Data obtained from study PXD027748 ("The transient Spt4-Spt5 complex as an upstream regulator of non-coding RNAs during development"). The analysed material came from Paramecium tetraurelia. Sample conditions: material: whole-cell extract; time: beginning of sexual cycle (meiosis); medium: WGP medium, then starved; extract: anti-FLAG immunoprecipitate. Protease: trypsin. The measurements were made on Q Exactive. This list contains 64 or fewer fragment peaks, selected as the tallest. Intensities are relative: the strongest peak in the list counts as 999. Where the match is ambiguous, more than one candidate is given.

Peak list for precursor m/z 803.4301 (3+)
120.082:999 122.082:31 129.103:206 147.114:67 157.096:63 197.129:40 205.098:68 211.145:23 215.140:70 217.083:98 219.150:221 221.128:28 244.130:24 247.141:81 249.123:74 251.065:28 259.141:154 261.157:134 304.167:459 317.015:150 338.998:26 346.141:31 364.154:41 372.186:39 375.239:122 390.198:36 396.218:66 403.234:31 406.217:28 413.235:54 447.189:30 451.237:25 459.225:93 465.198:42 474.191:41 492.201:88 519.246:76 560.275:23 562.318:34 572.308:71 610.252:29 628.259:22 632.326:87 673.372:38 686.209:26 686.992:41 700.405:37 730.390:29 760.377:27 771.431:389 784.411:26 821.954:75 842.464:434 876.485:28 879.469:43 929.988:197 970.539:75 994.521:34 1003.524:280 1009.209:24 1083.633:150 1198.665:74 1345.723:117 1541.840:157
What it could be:
  VGFVFTDTPVFDLKPIIEENK (prob. 99%)
Theoretical neutral mass: 2407.2675 Da | Error: +0.4 ppm | Matched intensity: 82% | Backbone bonds with an ion: 17 of 20 | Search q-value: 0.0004 | From protein: 60S acidic ribosomal protein P0 (GSPATT00013124001, A0D3L9) | Location: 105-125 | Organism: Paramecium tetraurelia
Fragment ions:
120.082 999 imm F
122.082 31 n/a
129.103 206 a2
147.114 67 y1
157.096 63 b2
197.129 40 internal PV
205.098 68 internal GF
211.145 23 internal PI
215.140 70 n/a
217.083 98 internal TD
219.150 221 internal FV-CO
221.128 28 internal FT-CO
244.130 24 y2-NH3
247.141 81 internal FV
249.123 74 internal FT
251.065 28 n/a
259.141 154 n/a
261.157 134 y2
304.167 459 b3
317.015 150 n/a
338.998 26 n/a
346.141 31 n/a
364.154 41 n/a
372.186 39 y3-H2O
375.239 122 a4
390.198 36 y3
396.218 66 n/a
403.234 31 b4
406.217 28 n/a
413.235 54 n/a
447.189 30 n/a
451.237 25 internal GFVF
459.225 93 internal PVFD
465.198 42 internal FTDT
474.191 41 n/a
492.201 88 n/a
519.246 76 y4
560.275 23 n/a
562.318 34 n/a
572.308 71 internal PVFDL
610.252 29 n/a
628.259 22 n/a
632.326 87 y5
673.372 38 y11^2
686.209 26 n/a
686.992 41 n/a
700.405 37 internal PVFDLK
730.390 29 n/a
760.377 27 n/a
771.431 389 y13^2
784.411 26 n/a
821.954 75 y14^2
842.464 434 y7
876.485 28 n/a
879.469 43 y15^2
929.988 197 y16^2
970.539 75 y8
994.521 34 y17-H2O^2
1003.524 280 y17^2
1009.209 24 n/a
1083.633 150 y9
1198.665 74 y10
1345.723 117 y11
1541.840 157 y13